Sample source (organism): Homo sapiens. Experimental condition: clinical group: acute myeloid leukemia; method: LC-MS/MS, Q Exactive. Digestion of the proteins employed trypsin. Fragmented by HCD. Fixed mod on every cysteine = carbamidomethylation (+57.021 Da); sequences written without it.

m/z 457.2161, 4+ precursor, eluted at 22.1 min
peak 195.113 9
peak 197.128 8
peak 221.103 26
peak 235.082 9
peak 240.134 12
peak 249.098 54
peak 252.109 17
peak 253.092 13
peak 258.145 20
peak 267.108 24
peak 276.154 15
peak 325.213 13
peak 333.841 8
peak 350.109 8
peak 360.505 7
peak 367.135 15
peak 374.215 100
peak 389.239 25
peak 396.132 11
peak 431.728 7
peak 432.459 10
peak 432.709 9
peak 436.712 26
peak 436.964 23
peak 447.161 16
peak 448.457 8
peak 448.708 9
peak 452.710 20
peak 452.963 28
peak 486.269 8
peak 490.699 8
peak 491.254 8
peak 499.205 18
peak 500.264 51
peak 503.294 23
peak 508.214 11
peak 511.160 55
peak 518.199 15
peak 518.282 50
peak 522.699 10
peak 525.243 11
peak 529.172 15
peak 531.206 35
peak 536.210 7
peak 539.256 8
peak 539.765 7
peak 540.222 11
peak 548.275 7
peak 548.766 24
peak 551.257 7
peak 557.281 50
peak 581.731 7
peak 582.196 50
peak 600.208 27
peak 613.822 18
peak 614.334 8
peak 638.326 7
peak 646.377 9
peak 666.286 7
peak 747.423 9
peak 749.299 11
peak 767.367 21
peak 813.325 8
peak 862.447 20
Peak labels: {"249.10": "b2-18", "252.11": "internal NH", "253.09": "internal HD", "258.15": "y2-18", "267.11": "b2", "276.15": "y2", "333.84": "y8^3", "367.14": "internal NHD", "374.22": "y6^2", "389.24": "y3", "396.13": "b3-18", "431.73": "y7^2", "452.71": "precursor-18^4", "452.96": "precursor-17^4", "491.25": "y8-18^2", "511.16": "b4-18", "518.28": "y4", "529.17": "b4", "531.21": "b9-18^2", "536.21": "b5-64", "548.28": "y9-18^2", "548.77": "y9-17^2", "557.28": "y9^2", "581.73": "b10-18^2", "582.20": "b5-18", "600.21": "b5", "613.82": "y10^2", "646.38": "y5", "747.42": "y6", "862.45": "y7"}
What it could be: {"EHM(+15.99)DAINHDTKELEK": 0.99}
Formula: C75H120N22O29S
Monoisotopic mass: 1824.8312 Da
Explained intensity: 63%
Bond coverage: 11 of 14
From protein: Structural maintenance of chromosomes protein 3 (SMC3, Q9UQE7)
Organism: Homo sapiens
Order not shown by the fragments: E1-H2, M3-D4, E14-K15